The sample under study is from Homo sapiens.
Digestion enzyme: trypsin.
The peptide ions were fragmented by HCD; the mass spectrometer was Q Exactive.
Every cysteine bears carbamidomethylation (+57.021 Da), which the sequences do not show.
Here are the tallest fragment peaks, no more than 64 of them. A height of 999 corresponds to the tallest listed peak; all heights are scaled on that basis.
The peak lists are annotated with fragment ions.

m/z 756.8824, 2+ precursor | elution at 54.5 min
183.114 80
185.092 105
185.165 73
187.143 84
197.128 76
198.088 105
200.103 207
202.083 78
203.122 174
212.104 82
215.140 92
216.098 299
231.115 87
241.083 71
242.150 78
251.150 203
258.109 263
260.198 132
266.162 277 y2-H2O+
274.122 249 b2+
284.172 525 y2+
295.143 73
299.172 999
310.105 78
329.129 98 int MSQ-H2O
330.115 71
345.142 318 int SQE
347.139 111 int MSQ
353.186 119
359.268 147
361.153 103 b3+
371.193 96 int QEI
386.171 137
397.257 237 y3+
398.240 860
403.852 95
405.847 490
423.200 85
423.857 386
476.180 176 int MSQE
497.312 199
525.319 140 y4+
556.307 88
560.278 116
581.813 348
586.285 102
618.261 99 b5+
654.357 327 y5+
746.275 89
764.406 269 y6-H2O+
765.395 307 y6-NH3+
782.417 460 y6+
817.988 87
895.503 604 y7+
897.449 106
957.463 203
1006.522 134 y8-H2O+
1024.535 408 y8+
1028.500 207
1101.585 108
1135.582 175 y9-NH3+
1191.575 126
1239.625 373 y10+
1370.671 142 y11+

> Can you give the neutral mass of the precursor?
Evaluating 2 × (m/z − 1.00728) gives 1511.750 Da.

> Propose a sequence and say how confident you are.
- (carb)-VMSQEIQEQLHK, 90%